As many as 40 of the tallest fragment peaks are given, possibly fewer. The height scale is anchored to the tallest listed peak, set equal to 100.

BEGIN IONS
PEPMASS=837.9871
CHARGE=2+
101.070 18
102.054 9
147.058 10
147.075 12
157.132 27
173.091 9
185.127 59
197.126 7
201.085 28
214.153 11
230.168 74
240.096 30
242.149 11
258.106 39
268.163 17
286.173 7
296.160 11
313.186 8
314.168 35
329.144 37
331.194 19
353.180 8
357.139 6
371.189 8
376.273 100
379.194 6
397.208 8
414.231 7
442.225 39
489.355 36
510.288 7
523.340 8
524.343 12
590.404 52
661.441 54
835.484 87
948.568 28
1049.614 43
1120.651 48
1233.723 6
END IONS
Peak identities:
| m/z | ion |
|---|---|
| 376.27 | y1 |
| 489.36 | y2 |
| 590.40 | y3 |
| 661.44 | y4 |
| 835.48 | y5 |
| 948.57 | y6 |
| 1049.61 | y7 |
| 1120.65 | y8 |
| 1233.72 | y9 |
| 185.13 | b2 |
| 314.17 | b3 |
| 442.23 | b4 |
| 296.16 | b3-H2O |
| 157.13 | a2 |
| 286.17 | a3 |
| 414.23 | a4 |
| 173.09 | int AT |
| 201.09 | int AE |
| 214.15 | int QI-CO |
| 240.10 | int EQ-H2O |
| 242.15 | int QI |
| 258.11 | int EQ |
| 313.19 | int QIA |
| 329.14 | int AEQ |
| 353.18 | int EQI-H2O |
| 371.19 | int EQI |
| 101.07 | Q immonium |
| 102.05 | E immonium |
| 230.17 | intact tag |
Proposed peptide: LAEQIATLC(+71.04)ATLK(+229.16)
Probability: 99%
Next best: none in contention
Mods: propionamide on C9 and a TMT 6/10/11-plex tag on K13
Chemical formula: C71[13C]4H132N17[15N]O22S
Monoisotopic mass: 1673.9589 Da
Matched intensity: 89%
Bonds covered: 11 of 12
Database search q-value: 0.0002
From protein: Syntaxin-binding protein 1 (Stxbp1, O08599)
Protein positions: 172-184
Precursor neutral mass: 1673.960 Da
Order not shown by the fragments: L1-A2

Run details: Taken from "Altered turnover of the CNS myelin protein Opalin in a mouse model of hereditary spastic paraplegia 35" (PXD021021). Sample source (organism): Mus musculus. Sample conditions: material: brain myelin; mixed conditions: wild type and FA2H knockout at 6, 13 and 17 months. Enzyme: trypsin. Instrument used: LTQ Orbitrap Velos. The peak lists were processed by MaxQuant, which moves fragments of known charge to their 1+ m/z.